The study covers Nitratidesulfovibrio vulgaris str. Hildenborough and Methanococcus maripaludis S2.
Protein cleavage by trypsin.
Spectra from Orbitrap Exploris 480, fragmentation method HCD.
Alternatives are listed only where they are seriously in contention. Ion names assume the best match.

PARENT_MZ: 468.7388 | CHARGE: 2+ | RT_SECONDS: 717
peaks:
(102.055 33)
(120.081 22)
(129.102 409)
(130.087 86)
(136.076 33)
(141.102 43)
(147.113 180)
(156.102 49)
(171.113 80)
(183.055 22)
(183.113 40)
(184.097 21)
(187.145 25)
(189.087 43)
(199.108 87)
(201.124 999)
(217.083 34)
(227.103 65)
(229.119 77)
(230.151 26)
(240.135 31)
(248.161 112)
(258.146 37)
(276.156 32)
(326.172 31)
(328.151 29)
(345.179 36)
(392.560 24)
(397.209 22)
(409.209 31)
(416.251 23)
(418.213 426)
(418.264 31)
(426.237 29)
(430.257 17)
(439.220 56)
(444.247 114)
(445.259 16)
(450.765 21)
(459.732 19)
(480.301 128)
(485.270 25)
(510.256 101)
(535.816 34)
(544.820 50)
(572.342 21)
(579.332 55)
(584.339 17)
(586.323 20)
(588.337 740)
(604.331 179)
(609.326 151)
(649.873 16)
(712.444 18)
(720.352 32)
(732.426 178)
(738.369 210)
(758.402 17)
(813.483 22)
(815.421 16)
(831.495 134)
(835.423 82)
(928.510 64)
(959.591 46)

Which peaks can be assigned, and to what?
{"immonium E": 102.055, "y(1)-H2O": 129.102, "y(1)-NH3": 130.087, "immonium Y": 136.076, "y(1)": 147.113, "a(2)": 171.113, "b(2)": 199.108, "y(2)-H2O": 258.146, "y(2)": 276.156, "int PEV": 326.172, "b(3)": 328.151, "int PEVA": 397.209, "b(4)-H2O": 409.209, "y(7) 2+": 418.213, "y(3)": 439.220, "p-H2O 2+": 459.732, "y(4)": 510.256, "y(5)": 609.326, "y(6)-H2O": 720.352, "y(6)": 738.369, "y(7)": 835.423}

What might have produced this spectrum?
* TPEVAYEK [high, 99%]
Likely also present: DISEKVKGEGITK (3+, m/z 468.60): b(2) 229.119, y(2) 248.161, y(4) 418.264, y(6) 604.331, y(7) 732.426, y(8) 831.495, y(9) 959.591